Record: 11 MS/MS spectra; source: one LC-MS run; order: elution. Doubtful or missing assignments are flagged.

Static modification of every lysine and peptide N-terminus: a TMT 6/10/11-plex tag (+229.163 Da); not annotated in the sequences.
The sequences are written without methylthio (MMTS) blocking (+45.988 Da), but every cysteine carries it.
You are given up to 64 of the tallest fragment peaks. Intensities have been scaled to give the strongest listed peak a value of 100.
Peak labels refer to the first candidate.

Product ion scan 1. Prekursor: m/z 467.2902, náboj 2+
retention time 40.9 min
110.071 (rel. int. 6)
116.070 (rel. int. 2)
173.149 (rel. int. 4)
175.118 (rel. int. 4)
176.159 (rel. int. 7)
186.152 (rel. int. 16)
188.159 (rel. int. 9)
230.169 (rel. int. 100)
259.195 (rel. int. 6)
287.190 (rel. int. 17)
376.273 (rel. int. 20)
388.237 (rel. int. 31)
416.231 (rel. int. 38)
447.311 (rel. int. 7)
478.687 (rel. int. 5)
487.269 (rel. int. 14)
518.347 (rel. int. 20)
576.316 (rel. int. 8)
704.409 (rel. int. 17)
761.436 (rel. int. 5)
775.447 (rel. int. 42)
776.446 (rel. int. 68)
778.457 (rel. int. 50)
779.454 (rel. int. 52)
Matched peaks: none
Ranked matches: no reliable match

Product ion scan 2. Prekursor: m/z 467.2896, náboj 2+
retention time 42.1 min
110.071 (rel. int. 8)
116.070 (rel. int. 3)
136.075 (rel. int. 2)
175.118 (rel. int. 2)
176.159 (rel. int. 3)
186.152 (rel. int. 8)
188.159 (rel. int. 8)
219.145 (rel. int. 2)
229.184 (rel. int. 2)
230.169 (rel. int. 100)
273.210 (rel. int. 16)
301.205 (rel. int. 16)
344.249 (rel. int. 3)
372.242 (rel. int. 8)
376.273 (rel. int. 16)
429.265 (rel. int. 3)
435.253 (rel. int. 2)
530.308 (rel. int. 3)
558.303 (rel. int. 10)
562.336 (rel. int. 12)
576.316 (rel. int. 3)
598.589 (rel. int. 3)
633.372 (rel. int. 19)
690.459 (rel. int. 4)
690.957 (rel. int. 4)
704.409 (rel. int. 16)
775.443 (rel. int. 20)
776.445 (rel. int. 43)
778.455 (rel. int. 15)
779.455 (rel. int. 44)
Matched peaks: none
Ranked matches: no confident match

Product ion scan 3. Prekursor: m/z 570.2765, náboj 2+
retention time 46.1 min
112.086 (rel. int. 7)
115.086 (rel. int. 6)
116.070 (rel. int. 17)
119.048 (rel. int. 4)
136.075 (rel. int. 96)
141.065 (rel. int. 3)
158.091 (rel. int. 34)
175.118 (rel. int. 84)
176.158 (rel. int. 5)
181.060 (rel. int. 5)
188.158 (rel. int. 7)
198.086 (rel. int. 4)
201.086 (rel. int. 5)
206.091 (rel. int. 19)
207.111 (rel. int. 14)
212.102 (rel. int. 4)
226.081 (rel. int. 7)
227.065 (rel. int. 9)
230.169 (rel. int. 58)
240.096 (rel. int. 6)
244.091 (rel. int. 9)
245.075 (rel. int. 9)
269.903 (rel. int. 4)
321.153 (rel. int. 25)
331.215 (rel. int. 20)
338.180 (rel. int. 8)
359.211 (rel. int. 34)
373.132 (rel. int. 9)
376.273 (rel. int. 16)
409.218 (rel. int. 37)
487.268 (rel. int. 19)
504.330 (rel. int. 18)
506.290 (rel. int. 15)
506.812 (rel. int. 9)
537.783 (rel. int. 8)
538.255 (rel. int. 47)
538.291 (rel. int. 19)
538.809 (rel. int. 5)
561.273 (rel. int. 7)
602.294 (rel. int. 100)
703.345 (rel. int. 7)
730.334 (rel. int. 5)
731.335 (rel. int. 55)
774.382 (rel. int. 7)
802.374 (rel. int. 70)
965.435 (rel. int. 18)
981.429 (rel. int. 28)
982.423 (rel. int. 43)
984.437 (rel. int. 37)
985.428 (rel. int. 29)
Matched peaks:
175.118,y1 +R
338.180,y2 +Y
409.218,y3 +A
538.255,y4 +E
359.211,b1 +E
487.268,b2 +Q
602.294,b3 +D
731.335,b4 +E
802.374,b5 +A
965.435,b6 +Y
158.091,y1-NH3
321.153,y2-NH3
331.215,a1
703.345,a4
774.382,a5
561.273,parent-H2O++
201.086,int(EA)
227.065,int(DE-H2O)
244.091,int(QD)
245.075,int(DE)
373.132,int(QDE)
112.086,R-NH3 immonium
136.075,Y immonium
230.169,whole tag
Ranked matches:
- EQDEAYR: 85%
Modified residues: only the fixed ones
Chemical formula: C45[13C]4H75N12[15N]O18
Theoretical neutral mass: 1138.5458 Da
Precursor error: -6.4 ppm

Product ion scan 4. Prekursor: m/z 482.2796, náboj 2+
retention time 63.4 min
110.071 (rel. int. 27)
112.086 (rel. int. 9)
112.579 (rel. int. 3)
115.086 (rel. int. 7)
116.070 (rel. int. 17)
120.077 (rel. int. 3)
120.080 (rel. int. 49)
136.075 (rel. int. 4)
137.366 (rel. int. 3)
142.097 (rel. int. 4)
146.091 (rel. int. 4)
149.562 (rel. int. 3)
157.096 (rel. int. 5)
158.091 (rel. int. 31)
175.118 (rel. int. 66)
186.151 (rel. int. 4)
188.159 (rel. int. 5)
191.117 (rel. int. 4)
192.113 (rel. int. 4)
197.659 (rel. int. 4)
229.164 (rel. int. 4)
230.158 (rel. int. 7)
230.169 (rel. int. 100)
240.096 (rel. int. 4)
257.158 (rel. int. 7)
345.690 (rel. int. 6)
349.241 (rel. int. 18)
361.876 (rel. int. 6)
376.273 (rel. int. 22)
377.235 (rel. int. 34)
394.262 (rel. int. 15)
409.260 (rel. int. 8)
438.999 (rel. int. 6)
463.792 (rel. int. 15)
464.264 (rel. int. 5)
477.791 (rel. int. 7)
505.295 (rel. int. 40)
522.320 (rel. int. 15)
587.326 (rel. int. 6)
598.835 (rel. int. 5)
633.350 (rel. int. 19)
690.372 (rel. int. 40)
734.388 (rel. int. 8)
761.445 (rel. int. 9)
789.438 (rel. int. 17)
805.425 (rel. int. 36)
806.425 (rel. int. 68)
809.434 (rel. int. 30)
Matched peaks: none
Ranked matches: unassigned

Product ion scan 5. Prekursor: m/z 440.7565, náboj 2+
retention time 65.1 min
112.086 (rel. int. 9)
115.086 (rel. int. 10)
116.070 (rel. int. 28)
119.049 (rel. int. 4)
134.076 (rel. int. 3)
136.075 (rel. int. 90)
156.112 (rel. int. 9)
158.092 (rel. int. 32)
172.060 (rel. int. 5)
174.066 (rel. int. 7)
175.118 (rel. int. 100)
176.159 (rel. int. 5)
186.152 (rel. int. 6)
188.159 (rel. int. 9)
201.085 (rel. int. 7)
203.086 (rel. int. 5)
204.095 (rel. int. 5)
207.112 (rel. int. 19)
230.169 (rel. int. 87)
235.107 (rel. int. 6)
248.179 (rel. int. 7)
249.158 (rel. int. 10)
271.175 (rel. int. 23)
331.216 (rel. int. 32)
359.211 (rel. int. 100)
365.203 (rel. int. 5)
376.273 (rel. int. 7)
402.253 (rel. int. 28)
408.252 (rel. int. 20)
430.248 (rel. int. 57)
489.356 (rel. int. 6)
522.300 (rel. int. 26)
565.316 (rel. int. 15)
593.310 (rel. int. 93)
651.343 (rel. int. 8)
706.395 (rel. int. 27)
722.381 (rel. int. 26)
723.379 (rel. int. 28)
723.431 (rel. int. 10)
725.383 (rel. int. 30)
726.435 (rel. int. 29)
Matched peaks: none
Ranked matches: none found

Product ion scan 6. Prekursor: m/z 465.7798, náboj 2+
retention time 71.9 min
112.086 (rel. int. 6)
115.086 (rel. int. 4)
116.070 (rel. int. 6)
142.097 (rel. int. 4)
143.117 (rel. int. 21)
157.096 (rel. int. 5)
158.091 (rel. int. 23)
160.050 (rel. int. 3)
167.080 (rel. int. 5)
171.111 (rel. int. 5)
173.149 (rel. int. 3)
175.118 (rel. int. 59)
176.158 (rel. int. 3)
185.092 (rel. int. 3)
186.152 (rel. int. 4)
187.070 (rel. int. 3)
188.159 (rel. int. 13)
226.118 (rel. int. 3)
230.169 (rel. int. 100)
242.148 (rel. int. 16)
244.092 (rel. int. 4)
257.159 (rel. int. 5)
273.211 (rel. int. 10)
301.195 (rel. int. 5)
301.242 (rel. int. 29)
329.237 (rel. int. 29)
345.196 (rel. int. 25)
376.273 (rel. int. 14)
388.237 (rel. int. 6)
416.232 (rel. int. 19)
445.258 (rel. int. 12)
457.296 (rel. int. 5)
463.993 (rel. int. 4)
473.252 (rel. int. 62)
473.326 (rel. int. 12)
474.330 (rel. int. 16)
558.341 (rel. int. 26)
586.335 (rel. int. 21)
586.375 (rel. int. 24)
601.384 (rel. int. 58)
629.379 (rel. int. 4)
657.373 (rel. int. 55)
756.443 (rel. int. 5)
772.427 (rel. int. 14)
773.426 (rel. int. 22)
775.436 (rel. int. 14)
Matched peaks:
175.118,y1 +R
345.196,b1 +D
416.232,b2 +A
473.252,b3 +G
586.335,b4 +L
657.373,b5 +A
756.443,b6 +V
158.091,y1-NH3
257.159,y2-NH3
388.237,a2
445.258,a3
558.341,a4
629.379,a5
143.117,int(GL-CO)
171.111,int(GL)
242.148,int(AGL)
112.086,R-NH3 immonium
230.169,whole tag
Ranked matches:
- DAGLAVR: 80%

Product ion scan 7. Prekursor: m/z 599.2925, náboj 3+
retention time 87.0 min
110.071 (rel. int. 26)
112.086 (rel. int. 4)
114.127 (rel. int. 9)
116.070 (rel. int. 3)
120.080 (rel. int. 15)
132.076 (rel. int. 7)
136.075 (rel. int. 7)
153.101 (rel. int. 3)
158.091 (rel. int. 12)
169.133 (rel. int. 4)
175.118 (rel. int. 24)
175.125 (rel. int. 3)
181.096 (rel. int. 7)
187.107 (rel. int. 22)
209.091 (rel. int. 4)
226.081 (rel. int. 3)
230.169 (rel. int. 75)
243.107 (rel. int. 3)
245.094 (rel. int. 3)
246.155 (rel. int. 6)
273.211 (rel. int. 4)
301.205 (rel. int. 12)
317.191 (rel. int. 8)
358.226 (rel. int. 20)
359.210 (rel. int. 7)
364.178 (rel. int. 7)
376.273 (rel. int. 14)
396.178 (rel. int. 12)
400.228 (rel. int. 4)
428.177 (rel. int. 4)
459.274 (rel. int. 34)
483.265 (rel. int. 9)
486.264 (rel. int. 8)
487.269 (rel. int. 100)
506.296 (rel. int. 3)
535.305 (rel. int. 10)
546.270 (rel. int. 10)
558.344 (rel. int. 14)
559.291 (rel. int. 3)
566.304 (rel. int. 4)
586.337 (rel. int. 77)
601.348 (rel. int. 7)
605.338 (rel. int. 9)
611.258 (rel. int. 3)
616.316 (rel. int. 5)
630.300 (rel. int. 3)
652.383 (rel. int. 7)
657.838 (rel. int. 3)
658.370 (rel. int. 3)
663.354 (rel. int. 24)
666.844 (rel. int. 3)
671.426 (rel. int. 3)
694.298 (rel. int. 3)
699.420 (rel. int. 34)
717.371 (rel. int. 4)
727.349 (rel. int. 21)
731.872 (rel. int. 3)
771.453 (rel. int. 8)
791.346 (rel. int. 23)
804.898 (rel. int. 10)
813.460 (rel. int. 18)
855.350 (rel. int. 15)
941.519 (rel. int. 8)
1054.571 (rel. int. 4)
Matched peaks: none
Ranked matches: not identified

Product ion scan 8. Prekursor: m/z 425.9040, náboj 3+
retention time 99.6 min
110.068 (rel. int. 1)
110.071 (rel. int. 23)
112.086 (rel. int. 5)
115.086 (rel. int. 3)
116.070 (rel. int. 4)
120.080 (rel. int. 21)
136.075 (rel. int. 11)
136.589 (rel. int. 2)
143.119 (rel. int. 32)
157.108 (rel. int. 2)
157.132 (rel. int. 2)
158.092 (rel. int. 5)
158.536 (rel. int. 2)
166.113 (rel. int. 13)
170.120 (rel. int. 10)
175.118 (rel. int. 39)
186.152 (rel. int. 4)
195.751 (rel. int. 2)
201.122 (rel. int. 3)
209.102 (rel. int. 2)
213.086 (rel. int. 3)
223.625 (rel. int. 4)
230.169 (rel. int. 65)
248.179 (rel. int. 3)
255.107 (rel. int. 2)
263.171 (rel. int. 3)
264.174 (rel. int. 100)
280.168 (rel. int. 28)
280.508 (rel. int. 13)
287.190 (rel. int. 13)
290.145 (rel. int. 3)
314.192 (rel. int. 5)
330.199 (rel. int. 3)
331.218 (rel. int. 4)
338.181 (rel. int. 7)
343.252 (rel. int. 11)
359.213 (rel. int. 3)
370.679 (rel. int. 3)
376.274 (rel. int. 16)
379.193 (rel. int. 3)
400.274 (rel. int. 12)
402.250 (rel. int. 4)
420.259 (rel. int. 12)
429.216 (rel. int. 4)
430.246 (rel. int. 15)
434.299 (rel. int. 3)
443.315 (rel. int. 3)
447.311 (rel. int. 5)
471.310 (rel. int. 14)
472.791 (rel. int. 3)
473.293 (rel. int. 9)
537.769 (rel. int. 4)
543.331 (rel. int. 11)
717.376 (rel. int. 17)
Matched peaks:
175.118,y1 +R
331.218,y2 +R
166.113,y2++
223.625,y3++ +D
280.168,y4++ +L
343.252,b1 +L
400.274,b2 +G
471.310,b3 +A
717.376,b5 +MD
157.108,y1-H2O
158.092,y1-NH3
314.192,y2-NH3
429.216,y3-NH3
443.315,a3
112.086,R-NH3 immonium
230.169,whole tag
Ranked matches:
- LGAMDLDRR: 95%
Modified residues: only the fixed ones
Chemical formula: C50[13C]4H95N16[15N]O16S
Theoretical neutral mass: 1274.6968 Da
Precursor error: -5.2 ppm

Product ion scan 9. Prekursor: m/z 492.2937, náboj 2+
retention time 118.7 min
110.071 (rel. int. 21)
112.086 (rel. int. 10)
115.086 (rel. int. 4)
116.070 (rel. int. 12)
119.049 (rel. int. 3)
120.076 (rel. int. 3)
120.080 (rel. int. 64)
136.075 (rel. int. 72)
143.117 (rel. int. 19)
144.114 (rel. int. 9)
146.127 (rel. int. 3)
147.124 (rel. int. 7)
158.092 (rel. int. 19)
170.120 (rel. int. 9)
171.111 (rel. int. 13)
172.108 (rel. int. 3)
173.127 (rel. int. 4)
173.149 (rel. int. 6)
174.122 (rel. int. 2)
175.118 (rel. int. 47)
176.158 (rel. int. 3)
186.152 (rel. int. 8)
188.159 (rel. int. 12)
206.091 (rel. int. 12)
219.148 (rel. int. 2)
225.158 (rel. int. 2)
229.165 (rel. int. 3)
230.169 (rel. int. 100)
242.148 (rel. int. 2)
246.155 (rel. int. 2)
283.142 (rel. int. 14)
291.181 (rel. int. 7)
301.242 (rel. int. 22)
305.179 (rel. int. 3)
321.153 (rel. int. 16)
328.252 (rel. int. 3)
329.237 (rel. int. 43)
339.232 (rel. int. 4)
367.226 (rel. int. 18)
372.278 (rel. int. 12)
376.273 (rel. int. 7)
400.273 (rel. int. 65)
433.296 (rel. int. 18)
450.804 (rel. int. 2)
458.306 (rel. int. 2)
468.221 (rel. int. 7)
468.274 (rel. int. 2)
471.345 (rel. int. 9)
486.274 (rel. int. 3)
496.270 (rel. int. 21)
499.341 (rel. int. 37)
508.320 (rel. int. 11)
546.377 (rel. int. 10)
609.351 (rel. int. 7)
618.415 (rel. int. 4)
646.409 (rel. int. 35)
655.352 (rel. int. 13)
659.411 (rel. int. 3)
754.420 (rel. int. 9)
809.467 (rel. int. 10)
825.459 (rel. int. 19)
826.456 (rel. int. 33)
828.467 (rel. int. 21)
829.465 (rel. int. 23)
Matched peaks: none
Ranked matches: unidentified

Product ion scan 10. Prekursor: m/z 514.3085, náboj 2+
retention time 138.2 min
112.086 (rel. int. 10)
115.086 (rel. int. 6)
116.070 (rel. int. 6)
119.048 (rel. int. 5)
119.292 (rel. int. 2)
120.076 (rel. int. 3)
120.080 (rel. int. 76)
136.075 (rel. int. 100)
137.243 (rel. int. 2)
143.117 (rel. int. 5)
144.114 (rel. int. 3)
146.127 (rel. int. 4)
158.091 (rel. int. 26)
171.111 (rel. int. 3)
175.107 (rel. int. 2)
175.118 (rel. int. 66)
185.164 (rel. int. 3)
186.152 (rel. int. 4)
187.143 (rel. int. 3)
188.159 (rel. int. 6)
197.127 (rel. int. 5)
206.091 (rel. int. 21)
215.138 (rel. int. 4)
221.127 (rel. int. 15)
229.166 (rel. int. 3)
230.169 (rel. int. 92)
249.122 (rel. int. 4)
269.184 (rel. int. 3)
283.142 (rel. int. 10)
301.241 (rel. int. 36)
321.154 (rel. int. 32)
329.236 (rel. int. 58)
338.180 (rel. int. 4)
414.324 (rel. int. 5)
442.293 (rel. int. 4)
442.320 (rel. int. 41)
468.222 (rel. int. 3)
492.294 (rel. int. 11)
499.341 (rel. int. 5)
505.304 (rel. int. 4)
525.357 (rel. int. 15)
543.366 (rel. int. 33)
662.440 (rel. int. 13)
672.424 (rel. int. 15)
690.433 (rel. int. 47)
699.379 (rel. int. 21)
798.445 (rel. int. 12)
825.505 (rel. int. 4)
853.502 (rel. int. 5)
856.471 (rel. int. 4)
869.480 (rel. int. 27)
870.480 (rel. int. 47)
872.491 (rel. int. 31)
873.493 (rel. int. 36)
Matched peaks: none
Ranked matches: no peptide assigned

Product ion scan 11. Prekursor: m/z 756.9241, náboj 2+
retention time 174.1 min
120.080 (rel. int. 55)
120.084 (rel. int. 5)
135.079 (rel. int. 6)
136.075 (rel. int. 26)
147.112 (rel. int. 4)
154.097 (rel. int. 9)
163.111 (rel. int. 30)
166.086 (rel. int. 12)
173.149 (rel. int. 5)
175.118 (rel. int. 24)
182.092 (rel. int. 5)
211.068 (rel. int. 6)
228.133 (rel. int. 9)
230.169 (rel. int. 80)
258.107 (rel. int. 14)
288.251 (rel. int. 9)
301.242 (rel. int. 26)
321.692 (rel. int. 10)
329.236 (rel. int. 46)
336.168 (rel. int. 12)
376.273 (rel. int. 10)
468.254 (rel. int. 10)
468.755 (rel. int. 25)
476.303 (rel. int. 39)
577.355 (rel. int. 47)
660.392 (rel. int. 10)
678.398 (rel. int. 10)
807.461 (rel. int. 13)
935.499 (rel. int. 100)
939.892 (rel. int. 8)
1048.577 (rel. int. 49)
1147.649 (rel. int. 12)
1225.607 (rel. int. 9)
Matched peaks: none
Ranked matches: no confident match

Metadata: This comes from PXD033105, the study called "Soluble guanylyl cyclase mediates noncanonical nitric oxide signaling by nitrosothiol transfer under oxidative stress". Species in the dataset: Mus musculus and Rattus norvegicus. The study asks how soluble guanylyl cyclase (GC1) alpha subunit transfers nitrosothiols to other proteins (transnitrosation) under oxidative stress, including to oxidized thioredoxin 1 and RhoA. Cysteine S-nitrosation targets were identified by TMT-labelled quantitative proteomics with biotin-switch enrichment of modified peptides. Cleavage enzyme: trypsin. The mass spectrometer was Q Exactive HF.